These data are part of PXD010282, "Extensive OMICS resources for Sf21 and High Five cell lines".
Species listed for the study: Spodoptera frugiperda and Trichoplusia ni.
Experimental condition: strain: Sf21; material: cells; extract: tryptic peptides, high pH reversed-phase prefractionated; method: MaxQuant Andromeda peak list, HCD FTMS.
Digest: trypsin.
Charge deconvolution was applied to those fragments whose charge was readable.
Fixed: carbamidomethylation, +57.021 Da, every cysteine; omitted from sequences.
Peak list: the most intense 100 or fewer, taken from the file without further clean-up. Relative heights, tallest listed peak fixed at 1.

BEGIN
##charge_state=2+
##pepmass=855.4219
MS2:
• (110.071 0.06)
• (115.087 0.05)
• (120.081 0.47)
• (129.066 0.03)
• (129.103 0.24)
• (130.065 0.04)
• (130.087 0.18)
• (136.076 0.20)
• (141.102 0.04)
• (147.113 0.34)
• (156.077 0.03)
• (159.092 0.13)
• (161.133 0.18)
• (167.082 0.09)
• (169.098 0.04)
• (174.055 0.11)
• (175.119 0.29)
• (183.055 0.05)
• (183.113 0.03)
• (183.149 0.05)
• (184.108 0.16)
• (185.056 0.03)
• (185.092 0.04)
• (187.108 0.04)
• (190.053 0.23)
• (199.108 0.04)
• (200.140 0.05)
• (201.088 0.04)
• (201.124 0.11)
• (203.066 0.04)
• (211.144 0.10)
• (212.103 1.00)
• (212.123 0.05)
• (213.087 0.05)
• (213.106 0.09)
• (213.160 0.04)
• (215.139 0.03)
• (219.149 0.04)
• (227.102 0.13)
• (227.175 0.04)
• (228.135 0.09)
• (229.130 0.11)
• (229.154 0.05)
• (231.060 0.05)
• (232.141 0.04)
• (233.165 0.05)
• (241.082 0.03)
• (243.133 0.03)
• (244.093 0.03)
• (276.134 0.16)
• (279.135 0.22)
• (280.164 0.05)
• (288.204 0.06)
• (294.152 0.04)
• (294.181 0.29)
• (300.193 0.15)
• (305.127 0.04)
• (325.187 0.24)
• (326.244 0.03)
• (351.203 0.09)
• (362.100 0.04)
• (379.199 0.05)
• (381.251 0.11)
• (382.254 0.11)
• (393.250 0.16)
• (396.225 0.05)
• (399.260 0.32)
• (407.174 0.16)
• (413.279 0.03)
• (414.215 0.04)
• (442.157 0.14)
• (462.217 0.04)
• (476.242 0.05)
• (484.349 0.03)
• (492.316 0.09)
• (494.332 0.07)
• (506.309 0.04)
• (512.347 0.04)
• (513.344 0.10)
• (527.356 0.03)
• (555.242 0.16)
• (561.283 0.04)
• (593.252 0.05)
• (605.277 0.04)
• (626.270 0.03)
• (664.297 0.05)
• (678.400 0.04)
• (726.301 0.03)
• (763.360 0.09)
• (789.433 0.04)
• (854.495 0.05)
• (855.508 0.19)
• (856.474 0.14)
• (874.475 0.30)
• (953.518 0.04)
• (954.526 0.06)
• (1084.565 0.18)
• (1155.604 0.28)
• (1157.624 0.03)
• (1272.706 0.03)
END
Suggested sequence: DDPNLAMFQWVVFK
Probability correct: 99%
Modifications: none | Elemental formula: C81H116N18O21S | Theoretical neutral mass: 1708.8283 Da | Intensity explained: 34% | Backbone bonds with an ion: 10 of 13 | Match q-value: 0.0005 | Observed mass: 1708.829 Da
Fragment annotation:
- 120.081: imm F
- 129.103: y1-18
- 130.087: y1-17
- 147.113: y1
- 159.092: imm W
- 203.066: a2
- 231.060: b2
- 294.181: y2
- 325.187: internal-PNL
- 393.250: y3
- 396.225: internal-PNLA
- 407.174: internal-MFQ
- 414.215: internal-QWV
- 442.157: b4
- 462.217: internal-FQW
- 492.316: y4
- 555.242: b5
- 561.283: internal-FQWV
- 593.252: internal-MFQW
- 626.270: b6
- 678.400: y5
- 789.433: y6-17
- 953.518: y7
- 1084.565: y8
- 1155.604: y9